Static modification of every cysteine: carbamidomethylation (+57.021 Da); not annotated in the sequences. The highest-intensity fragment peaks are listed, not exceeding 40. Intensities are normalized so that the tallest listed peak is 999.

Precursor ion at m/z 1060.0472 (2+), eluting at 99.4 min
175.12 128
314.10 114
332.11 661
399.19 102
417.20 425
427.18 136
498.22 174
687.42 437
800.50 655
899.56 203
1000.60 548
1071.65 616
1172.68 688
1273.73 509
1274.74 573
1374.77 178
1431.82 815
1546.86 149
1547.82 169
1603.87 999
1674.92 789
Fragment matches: y1 175.12, y6 687.42, y7 800.50, y8 899.56, y9 1000.60, y10 1071.65, y11 1172.68, y12 1273.73, y13 1374.77, y14 1431.82, y15 1546.86, y16 1603.87, y17 1674.92, b3-NH3 314.10, b4-NH3 427.18, b5-NH3 498.22, y12 isotope 1274.74
Best match: TNDIAGDGTTTATVLTQAIVR at M+1 (90%)
Mods: none
Monoisotopic mass: 2117.0964 Da
Share of listed intensity explained: 85%
Backbone bonds with an ion: 13 of 20
Precursor neutral mass: 2118.080 Da (M+1 peak)
Stretches of unproven order: T1-I4, T16-V20

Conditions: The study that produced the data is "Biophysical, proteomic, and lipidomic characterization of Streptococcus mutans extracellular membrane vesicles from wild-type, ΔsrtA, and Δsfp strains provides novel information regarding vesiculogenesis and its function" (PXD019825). Species sampled: Streptococcus mutans serotype C. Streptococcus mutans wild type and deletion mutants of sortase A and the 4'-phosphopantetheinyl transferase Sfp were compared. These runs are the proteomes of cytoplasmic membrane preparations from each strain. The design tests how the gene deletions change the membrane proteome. Bligh and Dyer protein extraction, trypsin/Lys-C digestion, nanoLC on C18 with a 260 min gradient, Q Exactive HF Orbitrap, label-free, data-dependent acquisition. Sample conditions: material: cytoplasmic membrane; medium: Terleckyj defined medium; genotype: sfp deletion. Enzymatic digestion was performed using trypsin. Acquisition instrument: Q Exactive HF.